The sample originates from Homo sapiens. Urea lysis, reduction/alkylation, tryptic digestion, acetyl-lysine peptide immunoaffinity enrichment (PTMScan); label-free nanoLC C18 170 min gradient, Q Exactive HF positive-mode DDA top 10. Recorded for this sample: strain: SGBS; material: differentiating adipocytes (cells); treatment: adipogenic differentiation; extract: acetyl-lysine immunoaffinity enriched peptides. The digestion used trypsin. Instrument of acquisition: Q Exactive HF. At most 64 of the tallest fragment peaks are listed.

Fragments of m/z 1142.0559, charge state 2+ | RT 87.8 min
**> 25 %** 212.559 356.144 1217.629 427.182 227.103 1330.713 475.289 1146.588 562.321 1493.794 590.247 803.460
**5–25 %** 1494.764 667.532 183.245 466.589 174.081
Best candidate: EAYPEEAYIADLDAK(+42.01)SGASLK
Certainty: 90%
Modifications: acetylation on K15
Molecular formula: C101H155N23O37
Theoretical neutral mass: 2282.0954 Da
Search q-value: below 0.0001
Neutral mass: 2282.097 Da
What each peak is:
mz,ion
227.103,internal PE
356.144,internal PEE
427.182,internal PEEA
475.289,y5
562.321,y6
590.247,b5
803.460,y8
1146.588,y11
1217.629,y12
1330.713,y13
1493.794,y14